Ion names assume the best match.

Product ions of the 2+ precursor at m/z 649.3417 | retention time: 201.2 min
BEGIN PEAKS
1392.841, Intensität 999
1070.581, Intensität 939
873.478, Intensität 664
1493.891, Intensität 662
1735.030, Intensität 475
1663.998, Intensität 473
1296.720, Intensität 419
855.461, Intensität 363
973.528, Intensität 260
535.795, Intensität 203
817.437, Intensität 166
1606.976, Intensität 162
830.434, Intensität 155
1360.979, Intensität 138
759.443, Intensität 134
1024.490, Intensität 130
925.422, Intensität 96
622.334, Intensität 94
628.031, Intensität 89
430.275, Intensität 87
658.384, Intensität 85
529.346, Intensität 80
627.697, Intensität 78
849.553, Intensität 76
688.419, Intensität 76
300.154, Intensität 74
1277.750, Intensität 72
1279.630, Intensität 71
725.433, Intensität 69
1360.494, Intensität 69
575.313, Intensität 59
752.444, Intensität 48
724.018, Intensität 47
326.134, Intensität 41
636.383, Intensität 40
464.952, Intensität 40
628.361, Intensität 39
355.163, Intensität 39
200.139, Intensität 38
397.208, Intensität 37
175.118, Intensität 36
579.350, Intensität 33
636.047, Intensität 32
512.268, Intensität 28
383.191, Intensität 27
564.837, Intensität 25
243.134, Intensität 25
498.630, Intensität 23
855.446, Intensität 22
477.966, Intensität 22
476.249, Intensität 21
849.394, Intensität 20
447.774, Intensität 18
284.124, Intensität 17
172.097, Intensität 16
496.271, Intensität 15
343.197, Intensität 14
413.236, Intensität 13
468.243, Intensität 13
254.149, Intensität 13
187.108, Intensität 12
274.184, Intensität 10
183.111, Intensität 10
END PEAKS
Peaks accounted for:
175.118 → y1 +R
274.184 → y2 +V
430.275 → y4 +GV
529.346 → y5 +V
658.384 → y6 +E
759.443 → y7 +T
873.478 → y8 +N
326.134 → b3 +[Gln->pyro-Glu]-QVD
925.422 → b9
1024.490 → b10 +V
855.461 → y8-H2O
183.111 → a2
Putative peptide: [Gln->pyro-Glu]-QVDVNTEVGVVR - 0.99
Modified residues: cyclisation to pyroglutamate on the N-terminus | Molecular formula: C55H92N16O20 | Intensity explained: 21% | Backbone bonds with an ion: 9 of 11 | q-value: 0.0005 | Species: Physcomitrium patens | Neutral mass: 1296.669 Da

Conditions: Organism(s): Physcomitrium patens. Digest: trypsin. Instrument used: LTQ Orbitrap Velos.